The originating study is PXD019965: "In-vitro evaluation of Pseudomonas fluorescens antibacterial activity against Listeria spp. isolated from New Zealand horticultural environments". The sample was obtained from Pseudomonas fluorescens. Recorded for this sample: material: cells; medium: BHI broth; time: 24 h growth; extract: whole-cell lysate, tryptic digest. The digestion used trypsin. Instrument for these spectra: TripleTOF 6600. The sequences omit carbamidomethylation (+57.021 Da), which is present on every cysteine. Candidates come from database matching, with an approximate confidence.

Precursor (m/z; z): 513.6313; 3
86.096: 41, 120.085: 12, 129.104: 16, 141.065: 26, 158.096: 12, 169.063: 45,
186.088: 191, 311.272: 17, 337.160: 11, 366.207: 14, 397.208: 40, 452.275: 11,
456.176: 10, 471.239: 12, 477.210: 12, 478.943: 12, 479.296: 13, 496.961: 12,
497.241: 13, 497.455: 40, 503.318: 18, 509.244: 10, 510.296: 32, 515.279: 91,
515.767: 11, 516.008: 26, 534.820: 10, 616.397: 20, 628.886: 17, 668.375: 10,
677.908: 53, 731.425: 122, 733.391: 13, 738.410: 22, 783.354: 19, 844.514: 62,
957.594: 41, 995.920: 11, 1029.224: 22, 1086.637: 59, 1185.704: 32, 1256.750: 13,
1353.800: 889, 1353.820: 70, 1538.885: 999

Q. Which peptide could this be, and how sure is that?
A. ANPAVEIIDLLKDK (0.99)

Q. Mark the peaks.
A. Imm-L/I = 86.096 | b2-NH3 = 169.063 | b2 = 186.088 | PAVE internal = 397.208 | y8++ = 479.296 | y4 = 503.318 | y9-H2O++ = 534.820 | y5 = 616.397 | y11++ = 628.886 | y6 = 731.425 | y7 = 844.514 | y8 = 957.594 | y9 = 1086.637 | y10 = 1185.704 | y11 = 1256.750 | y12 = 1353.800